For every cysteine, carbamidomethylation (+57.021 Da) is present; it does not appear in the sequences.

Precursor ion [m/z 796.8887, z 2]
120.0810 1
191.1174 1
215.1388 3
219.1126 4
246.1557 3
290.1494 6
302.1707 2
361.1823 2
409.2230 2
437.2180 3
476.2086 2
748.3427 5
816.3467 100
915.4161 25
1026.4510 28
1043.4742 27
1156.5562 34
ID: AFAFIQVPQDDDAR, 0.99
Formula: C71H105N19O23; Mass error: -0.1 ppm; Share of listed intensity explained: 96%; Backbone bonds with an ion: 9 of 13; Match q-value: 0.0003; From protein: Staphylococcal nuclease domain-containing protein 1 (SND1, Q7KZF4); Residues: 797-810; Organism: Homo sapiens; Measured neutral mass: 1591.763 Da; Termini: one end was not made by the enzyme; Order not fixed by the main ion series: A1-F2, P8-D10, A13-R14
Annotation:
246.16,y2
361.18,y3
476.21,y4
816.35,y7
915.42,y8
1043.47,y9
1156.56,y10
219.11,b2
290.15,b3
437.22,b4
1026.45,y9-17
191.12,a2
409.22,a4
120.08,immonium F

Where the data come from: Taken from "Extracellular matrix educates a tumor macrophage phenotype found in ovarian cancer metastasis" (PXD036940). The sample is from Homo sapiens. Experimental condition: clinical group: ovarian cancer metastasis; extract: ECM enrichment, urea solubilization, trypsin digest. The protease here was trypsin. Instrument = Q Exactive.